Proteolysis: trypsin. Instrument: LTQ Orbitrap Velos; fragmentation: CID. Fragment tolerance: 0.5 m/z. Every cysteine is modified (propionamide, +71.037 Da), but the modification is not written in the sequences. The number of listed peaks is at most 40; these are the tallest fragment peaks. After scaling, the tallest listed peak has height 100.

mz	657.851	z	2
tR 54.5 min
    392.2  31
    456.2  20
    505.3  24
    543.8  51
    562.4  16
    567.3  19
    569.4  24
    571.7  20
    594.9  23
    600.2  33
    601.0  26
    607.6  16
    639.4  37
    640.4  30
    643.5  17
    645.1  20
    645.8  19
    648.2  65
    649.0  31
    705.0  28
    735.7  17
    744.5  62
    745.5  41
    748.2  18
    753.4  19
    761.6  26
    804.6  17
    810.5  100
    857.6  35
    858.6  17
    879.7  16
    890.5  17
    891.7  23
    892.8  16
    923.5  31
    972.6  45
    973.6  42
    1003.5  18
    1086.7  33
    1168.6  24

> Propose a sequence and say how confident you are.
{"DIYIGVSYSGIK": "99%"}

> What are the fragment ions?
mz,ion
810.5,y_8
543.8,y_10 2+
1086.7,y_10
923.5,y_9
392.2,b_3
1168.6,b_11
505.3,b_4
567.3,y_5
753.4,y_7
562.4,b_5

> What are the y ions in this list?
y5, y7, y8, y9 and y10.

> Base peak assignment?
The signal at m/z 810.5 corresponds to y_8, namely the last 8 residues (GVSYSGIK), charge 1+.

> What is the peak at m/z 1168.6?
The ion observed at m/z 1168.6 is b_11. It represents the first 11 residues (DIYIGVSYSGI), charge 1+.